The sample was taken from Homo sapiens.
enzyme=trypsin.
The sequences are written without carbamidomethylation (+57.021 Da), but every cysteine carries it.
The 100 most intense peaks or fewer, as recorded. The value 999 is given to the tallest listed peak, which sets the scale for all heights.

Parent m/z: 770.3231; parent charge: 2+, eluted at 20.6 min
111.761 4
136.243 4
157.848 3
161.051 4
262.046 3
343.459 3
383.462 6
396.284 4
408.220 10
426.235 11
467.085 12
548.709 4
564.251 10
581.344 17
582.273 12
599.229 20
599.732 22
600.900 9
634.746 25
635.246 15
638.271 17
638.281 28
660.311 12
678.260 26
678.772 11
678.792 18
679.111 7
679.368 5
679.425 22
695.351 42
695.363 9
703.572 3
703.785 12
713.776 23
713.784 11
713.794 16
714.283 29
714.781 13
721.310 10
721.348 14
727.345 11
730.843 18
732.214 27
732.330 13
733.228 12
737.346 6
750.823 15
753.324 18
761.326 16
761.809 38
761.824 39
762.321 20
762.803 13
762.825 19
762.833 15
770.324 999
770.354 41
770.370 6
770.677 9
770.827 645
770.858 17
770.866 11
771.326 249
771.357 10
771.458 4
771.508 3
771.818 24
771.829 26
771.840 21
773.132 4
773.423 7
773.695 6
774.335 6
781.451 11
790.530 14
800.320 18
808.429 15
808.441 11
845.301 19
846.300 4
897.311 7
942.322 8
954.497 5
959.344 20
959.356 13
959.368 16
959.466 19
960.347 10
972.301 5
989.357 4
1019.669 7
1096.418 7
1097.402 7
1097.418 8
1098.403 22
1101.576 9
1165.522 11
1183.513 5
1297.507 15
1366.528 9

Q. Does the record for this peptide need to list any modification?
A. Yes, phosphorylation on Y9 and phosphorylation on Y11.

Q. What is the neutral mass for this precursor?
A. A neutral mass of 1538.632 Da follows from (m/z − 1.00728) × 2.

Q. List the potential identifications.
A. IASATHNIY[+79.9663]AY[+79.9663]R
Confidence: almost certain, 99%
Not ruled out: nothing close

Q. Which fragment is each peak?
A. 426.235 -> b5-H2O; 548.709 -> y7²⁺; 599.229 -> y8²⁺; 599.732 -> y8²⁺ iso1; 634.746 -> y9²⁺; 635.246 -> y9²⁺ iso1; 678.260 -> y10²⁺; 695.351 -> b7; 713.784 -> y11²⁺; 721.348 -> prec-H3PO4²⁺; 732.214 -> y4; 761.326 -> prec-H2O²⁺; 761.809 -> prec-NH3²⁺; 770.324 -> prec²⁺; 808.429 -> b8; 845.301 -> y5; 846.300 -> y5 iso1; 942.322 -> y6-NH3; 959.344 -> y6; 1096.418 -> y7; 1097.418 -> y7 iso1